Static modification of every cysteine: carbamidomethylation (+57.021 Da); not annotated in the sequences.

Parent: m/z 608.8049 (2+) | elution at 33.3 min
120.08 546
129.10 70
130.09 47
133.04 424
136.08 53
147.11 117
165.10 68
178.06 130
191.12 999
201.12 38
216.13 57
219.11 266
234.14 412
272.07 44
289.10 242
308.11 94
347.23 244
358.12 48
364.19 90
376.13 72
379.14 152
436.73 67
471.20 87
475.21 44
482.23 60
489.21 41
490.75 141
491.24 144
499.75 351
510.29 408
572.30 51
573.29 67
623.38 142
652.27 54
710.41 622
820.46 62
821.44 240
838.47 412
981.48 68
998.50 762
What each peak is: y1 +K at 147.11; y2 +S at 234.14; y3 +L at 347.23; y4 +Y at 510.29; y5 +I at 623.38; y6 +S at 710.41; y7 +Q at 838.47; y8 +C at 998.50; y8^2+ at 499.75; y9^2+ +F at 573.29; b2 +AF at 219.11; b3 +C at 379.14; y1-H2O at 129.10; y1-NH3 at 130.09; y2-H2O at 216.13; y7-H2O at 820.46; y7-NH3 at 821.44; y8-NH3 at 981.48; y8-H2O^2+ at 490.75; y8-NH3^2+ at 491.24; a2 at 191.12; SI internal at 201.12; CQ internal at 289.10; FC internal at 308.11; CQS-H2O internal at 358.12; SIY internal at 364.19; CQS internal at 376.13; CQSI internal at 489.21; Imm-F at 120.08; Imm-C(cam) at 133.04; Imm-Y at 136.08
Match: AFCQSIYLSK
Confidence in the match: 99%
Other contenders: none
Modifications: only the fixed ones
Formula: C55H85N13O16S
Monoisotopic mass: 1215.5958 Da
Precursor mass error: -0.4 ppm
Explained intensity: 92%
Measured neutral mass: 1215.595 Da
Residues whose order the peaks leave open: none

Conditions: The sample: run type: standard. The fragments were produced by HCD. Origin: chemical peptide synthesis.